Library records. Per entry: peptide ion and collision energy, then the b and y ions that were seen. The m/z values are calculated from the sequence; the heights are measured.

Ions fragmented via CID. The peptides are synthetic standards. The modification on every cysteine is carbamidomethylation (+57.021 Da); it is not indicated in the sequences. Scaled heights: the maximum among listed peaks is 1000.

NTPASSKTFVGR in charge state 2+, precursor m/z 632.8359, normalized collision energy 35
216.098 [20] (b2)
232.140 [10] (y2)
441.246 [20] (y8^2+)
471.220 [20] (b5)
476.764 [10] (y9^2+)
478.277 [20] (y4)
517.269 [10] (b10^2+)
525.291 [1000] (y10^2+)
575.814 [370] (y11^2+)
579.325 [70] (y5)
686.347 [10] (b7)
707.420 [30] (y6)
794.452 [40] (y7)
881.484 [60] (y8)
952.521 [30] (y9)
1033.531 [10] (b10)
1049.574 [170] (y10)

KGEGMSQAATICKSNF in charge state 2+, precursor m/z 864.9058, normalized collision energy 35
315.166 [40] (b3)
367.161 [20] (y3)
481.224 [10] (b10^2+)
495.256 [190] (y4)
503.228 [110] (b5)
506.250 [20] (y9^2+)
537.766 [20] (b11^2+)
590.260 [90] (b6)
617.781 [30] (b12^2+)
655.287 [600] (y5)
679.316 [10] (y12^2+)
681.829 [100] (b13^2+)
707.826 [260] (y13^2+)
718.319 [260] (b7)
725.345 [510] (b14^2+)
768.371 [210] (y6)
772.348 [60] (y14^2+)
782.366 [600] (b15^2+)
789.356 [240] (b8)
800.858 [190] (y15^2+)
869.419 [40] (y7)
940.456 [200] (y8)
961.441 [300] (b10)
1011.493 [190] (y9)
1074.525 [1000] (b11)
1139.551 [40] (y10)
1226.583 [130] (y11)
1234.555 [420] (b12)
1357.624 [20] (y12)
1362.650 [170] (b13)
1414.645 [110] (y13)
1449.682 [10] (b14)
1543.688 [20] (y14)
1600.709 [70] (y15)

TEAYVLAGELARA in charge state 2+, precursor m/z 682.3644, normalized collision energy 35
246.156 [40] (y2)
317.193 [40] (y3)
430.277 [50] (y4)
465.198 [20] (b4)
559.320 [50] (y5)
564.266 [90] (b5)
567.319 [10] (y11^2+)
616.341 [270] (y6)
637.841 [1000] (b12^2+)
687.378 [80] (y7)
748.388 [150] (b7)
800.462 [120] (y8)
805.409 [40] (b8)
899.531 [30] (y9)
934.452 [40] (b9)
1047.536 [60] (b10)
1062.594 [20] (y10)
1118.573 [100] (b11)

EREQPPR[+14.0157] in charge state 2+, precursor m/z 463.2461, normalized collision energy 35
189.135 [60] (y1)
286.187 [70] (y2)
320.674 [20] (y5^2+)
369.182 [10] (b6^2+)
383.240 [310] (y3)
398.725 [1000] (y6^2+)
415.194 [130] (b3)
511.299 [150] (y4)
543.252 [160] (b4)
640.305 [160] (b5)
737.358 [40] (b6)

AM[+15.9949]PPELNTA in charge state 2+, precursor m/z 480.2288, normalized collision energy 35
191.103 [250] (y2)
219.080 [750] (b2)
305.146 [500] (y3)
413.185 [250] (b4)
418.230 [500] (y4)
542.228 [250] (b5)
655.312 [1000] (b6)
741.378 [500] (y7)
769.355 [750] (b7)

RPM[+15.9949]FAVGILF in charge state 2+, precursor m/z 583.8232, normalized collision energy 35
279.170 [240] (y2)
444.742 [360] (b8^2+)
449.276 [20] (y4)
501.284 [1000] (b9^2+)
548.344 [20] (y5)
619.302 [30] (b5)
718.370 [50] (b6)
775.392 [40] (b7)
888.476 [580] (b8)
1001.560 [60] (b9)

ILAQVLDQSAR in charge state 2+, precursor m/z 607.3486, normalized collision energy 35
175.119 [10] (y1)
227.175 [170] (b2)
246.156 [60] (y2)
298.213 [70] (b3)
333.188 [140] (y3)
426.271 [100] (b4)
458.746 [40] (y8^2+)
461.247 [180] (y4)
494.265 [200] (y9^2+)
525.340 [320] (b5)
550.807 [70] (y10^2+)
576.274 [490] (y5)
638.424 [190] (b6)
689.358 [1000] (y6)
753.451 [100] (b7)
788.426 [510] (y7)
881.509 [90] (b8)
916.485 [240] (y8)
968.541 [50] (b9)
987.522 [510] (y9)
1039.578 [40] (b10)
1100.606 [20] (y10)

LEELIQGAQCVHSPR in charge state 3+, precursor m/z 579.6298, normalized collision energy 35
175.119 [10] (y1)
243.134 [210] (b2)
248.635 [10] (y4^2+)
272.172 [20] (y2)
359.204 [30] (y3)
372.177 [110] (b3)
378.185 [20] (y6^2+)
442.214 [40] (y7^2+)
477.732 [50] (y8^2+)
485.261 [140] (b4)
496.263 [50] (y4)
506.243 [430] (y9^2+)
570.272 [430] (y10^2+)
595.331 [10] (y5)
598.345 [90] (b5)
626.814 [370] (y11^2+)
683.356 [380] (y12^2+)
689.843 [20] (b12^2+)
726.403 [80] (b6)
733.359 [20] (b13^2+)
747.878 [1000] (y13^2+)
755.362 [60] (y6)
781.885 [20] (b14^2+)
783.425 [30] (b7)
812.399 [240] (y14^2+)
854.462 [10] (b8)

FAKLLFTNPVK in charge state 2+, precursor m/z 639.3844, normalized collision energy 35
219.113 [20] (b2)
246.181 [20] (y2)
343.234 [100] (y3)
347.208 [90] (b3)
409.742 [10] (y7^2+)
457.277 [110] (y4)
460.292 [480] (b4)
468.271 [20] (b8^2+)
516.797 [40] (b9^2+)
530.332 [540] (y9^2+)
558.325 [220] (y5)
566.332 [170] (b10^2+)
573.376 [310] (b5)
705.393 [720] (y6)
720.444 [130] (b6)
818.477 [1000] (y7)
821.492 [140] (b7)
931.561 [690] (y8)
935.535 [120] (b8)
1032.588 [20] (b9)
1059.656 [80] (y9)
1130.693 [30] (y10)
1131.656 [100] (b10)